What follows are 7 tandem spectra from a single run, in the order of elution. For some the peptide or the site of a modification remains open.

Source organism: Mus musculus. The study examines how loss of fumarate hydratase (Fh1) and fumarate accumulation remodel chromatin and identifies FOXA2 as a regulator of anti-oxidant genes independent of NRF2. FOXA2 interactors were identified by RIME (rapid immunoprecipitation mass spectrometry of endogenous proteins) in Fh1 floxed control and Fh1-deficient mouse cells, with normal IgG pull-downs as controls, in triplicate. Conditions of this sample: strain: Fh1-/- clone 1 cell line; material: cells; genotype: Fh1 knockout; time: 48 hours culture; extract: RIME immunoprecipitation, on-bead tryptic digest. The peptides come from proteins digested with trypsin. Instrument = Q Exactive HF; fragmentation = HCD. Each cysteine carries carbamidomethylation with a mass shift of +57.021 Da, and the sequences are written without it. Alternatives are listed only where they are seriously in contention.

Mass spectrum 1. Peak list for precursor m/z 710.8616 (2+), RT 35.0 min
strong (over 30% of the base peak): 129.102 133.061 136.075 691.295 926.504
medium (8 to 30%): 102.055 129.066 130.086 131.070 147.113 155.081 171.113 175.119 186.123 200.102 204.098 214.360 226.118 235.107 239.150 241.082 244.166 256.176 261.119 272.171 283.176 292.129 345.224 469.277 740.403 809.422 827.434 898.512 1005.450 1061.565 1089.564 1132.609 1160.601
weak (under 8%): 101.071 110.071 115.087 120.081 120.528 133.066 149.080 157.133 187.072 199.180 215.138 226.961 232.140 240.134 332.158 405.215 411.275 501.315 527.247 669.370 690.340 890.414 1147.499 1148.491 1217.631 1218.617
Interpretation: VRPASSAASVYAGAGG - 99%
Molecular formula: C60H97N19O21
Matched peaks: 133.061 y2, 136.075 Y immonium, 200.102 int AGA, 204.098 y3, 239.150 b2-NH3, 256.176 b2, 261.119 y4, 292.129 int YAG, 332.158 y5, 405.215 b9-H2O 2+, 669.370 b7, 740.403 b8, 809.422 b9-H2O, 827.434 b9, 898.512 a10, 926.504 b10, 1089.564 b11, 1132.609 a12, 1160.601 b12, 1217.631 b13

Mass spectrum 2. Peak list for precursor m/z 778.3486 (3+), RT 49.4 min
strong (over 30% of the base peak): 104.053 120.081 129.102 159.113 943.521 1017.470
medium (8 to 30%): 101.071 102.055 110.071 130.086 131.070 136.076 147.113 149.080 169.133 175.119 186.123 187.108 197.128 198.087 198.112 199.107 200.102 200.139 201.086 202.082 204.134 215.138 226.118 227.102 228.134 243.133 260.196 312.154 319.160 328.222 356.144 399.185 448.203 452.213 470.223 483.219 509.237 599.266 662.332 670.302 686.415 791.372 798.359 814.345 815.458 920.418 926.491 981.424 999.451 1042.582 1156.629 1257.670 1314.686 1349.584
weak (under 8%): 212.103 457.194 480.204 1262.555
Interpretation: SVPVDSAEAQSGGMPEETLEN(deam)GK - 99%
Molecular formula: C95H153N25O41S
Matched peaks: 101.071 Q immonium, 102.055 E immonium, 104.053 M immonium, 129.102 y1-H2O, 130.086 y1-NH3, 147.113 y1, 159.113 a2, 186.123 y2-H2O, 187.108 b2, 202.082 int SGG, 204.134 y2, 312.154 int PVD, 319.160 y3, 356.144 int PEE, 399.185 int PVDS, 448.203 y4, 457.194 int PEET, 470.223 int PVDSA, 509.237 y9 2+, 599.266 int PVDSAE, 662.332 y6, 791.372 y7, 920.418 y8, 999.451 y9-H2O, 1017.470 y9, 1262.555 y12, 1349.584 y13

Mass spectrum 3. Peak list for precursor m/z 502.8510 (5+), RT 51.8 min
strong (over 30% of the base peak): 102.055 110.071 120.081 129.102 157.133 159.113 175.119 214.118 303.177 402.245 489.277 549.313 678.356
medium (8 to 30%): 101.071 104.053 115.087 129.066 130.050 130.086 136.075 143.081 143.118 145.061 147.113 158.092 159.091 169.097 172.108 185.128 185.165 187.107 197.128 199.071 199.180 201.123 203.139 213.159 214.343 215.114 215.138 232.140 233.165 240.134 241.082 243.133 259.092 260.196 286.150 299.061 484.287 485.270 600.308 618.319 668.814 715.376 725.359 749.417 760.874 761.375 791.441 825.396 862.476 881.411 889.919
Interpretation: EKHEAEVQRDNLAEELESVAGR with an M+1 precursor - 99%
Molecular formula: C103H169N33O40
Matched peaks: 101.071 Q immonium, 102.055 a1, 110.071 H immonium, 158.092 y1-NH3, 175.119 y1, 215.114 y2-NH3, 232.140 y2, 240.134 b2-H2O, 286.150 y3-NH3, 303.177 y3, 402.245 y4, 489.277 y5, 600.308 y6-H2O, 618.319 y6, 668.814 b11 2+, 725.359 b12 2+, 760.874 b13 2+, 761.375 b13 2+ M+1, 825.396 b14 2+, 881.411 b15-NH3 2+, 889.919 b15 2+

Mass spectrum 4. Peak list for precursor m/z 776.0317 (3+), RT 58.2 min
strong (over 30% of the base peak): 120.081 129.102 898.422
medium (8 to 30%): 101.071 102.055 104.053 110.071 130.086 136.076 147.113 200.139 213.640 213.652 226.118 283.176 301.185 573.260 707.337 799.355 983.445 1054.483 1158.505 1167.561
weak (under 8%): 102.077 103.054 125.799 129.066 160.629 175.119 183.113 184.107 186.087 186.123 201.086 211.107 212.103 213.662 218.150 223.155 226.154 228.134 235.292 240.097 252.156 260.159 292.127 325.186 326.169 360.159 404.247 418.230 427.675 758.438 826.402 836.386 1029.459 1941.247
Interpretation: RATEDPEVMELAFEGMDKEK with an M+1 precursor - 99%
Molecular formula: C98H157N25O36S2
Matched peaks: 102.055 E immonium, 104.053 M immonium, 120.081 F immonium, 129.102 y1-H2O, 130.086 y1-NH3, 147.113 y1, 326.169 int PEV, 360.159 int EVM, 404.247 y3, 573.260 b5, 707.337 y6, 799.355 b7, 836.386 y7, 898.422 b8, 983.445 y8, 1029.459 b9, 1054.483 y9, 1158.505 b10, 1167.561 y10

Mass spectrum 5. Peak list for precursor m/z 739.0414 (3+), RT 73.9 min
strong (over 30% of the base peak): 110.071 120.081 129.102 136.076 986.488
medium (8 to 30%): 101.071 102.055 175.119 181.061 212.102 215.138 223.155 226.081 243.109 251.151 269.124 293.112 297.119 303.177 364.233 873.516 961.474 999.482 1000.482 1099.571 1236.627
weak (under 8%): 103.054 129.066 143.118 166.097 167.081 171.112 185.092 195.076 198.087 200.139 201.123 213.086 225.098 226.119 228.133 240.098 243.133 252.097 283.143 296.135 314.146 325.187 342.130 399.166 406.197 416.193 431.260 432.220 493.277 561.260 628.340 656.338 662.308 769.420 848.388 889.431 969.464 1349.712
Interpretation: QNAFYEILHLPNLTEEQR - 99%
Molecular formula: C99H151N27O31
Matched peaks: 101.071 a1, 102.055 E immonium, 110.071 H immonium, 120.081 F immonium, 136.076 Y immonium, 175.119 y1, 200.139 int NL-CO, 212.102 int PN, 215.138 int LT, 223.155 int LH-CO, 225.098 b2-H2O, 226.081 b2-NH3, 228.133 int NL, 243.109 b2, 243.133 int EI, 251.151 int LH, 293.112 int YE, 296.135 b3-H2O, 297.119 b3-NH3, 303.177 y2, 314.146 b3, 325.187 int LPN, 364.233 int ILH, 406.197 int YEI, 432.220 y3, 493.277 int EILH, 561.260 y4, 662.308 y5, 848.388 b7-H2O, 889.431 y7, 961.474 b8-H2O, 969.464 y8-NH3, 986.488 y8, 1099.571 y9, 1236.627 y10, 1349.712 y11

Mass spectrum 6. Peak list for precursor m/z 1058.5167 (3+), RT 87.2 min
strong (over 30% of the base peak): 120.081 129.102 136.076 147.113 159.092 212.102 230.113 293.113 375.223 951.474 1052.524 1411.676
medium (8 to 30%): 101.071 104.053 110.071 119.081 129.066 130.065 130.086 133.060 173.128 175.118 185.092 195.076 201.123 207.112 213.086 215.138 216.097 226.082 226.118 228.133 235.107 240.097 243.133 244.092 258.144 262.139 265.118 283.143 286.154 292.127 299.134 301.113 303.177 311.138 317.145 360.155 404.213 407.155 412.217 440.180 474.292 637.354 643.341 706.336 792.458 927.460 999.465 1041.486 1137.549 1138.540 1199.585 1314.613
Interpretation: TQSINVLSGVWVAYENPDFTGEQYVLDK with an M+1 precursor - 65%; or TQSINVLSGVWVAYEN(deam)PDFTGEQYVLDK - 20%
A deamidated peptide is hard to tell from a heavier isotope of the unmodified one.
Matched peaks (first sequence): 101.071 Q immonium, 120.081 F immonium, 129.102 y1-H2O, 130.086 y1-NH3, 136.076 Y immonium, 147.113 y1, 159.092 W immonium, 173.128 int SI-CO, 201.123 int SI, 207.112 int AY-CO, 212.102 b2-H2O, 213.086 b2-NH3, 216.097 int QS, 226.082 int EN-H2O, 228.133 int IN, 230.113 b2, 235.107 int AY, 244.092 int EN, 258.144 int LSG, 262.139 y2, 265.118 int YE-CO, 286.154 int VW, 292.127 int QY, 293.113 int YE, 299.134 b3-H2O, 317.145 b3, 360.155 int PDF, 375.223 y3, 407.155 int YEN, 412.217 b4-H2O, 474.292 y4, 637.354 y5, 643.341 b6, 706.336 y12 2+, 951.474 y8, 1052.524 y9, 1199.585 y10, 1314.613 y11, 1411.676 y12

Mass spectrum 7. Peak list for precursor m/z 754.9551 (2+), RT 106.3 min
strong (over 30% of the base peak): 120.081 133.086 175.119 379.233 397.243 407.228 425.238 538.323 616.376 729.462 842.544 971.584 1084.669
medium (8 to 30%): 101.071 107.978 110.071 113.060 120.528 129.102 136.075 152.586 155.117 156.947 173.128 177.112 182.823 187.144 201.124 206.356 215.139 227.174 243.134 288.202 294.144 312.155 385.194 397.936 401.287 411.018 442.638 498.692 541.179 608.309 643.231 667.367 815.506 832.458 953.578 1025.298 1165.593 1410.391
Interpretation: ELS(-h2o)ILELLNTLLR - 85%
Molecular formula: C69H121N17O20
Matched peaks: 175.119 y1, 215.139 a2, 227.174 int IL, 243.134 b2, 288.202 y2, 294.144 b3-H2O, 312.155 b3, 397.243 a4, 401.287 y3, 407.228 b4-H2O, 425.238 b4, 538.323 b5, 616.376 y5, 667.367 b6, 729.462 y6, 842.544 y7, 953.578 y8-H2O, 971.584 y8, 1084.669 y9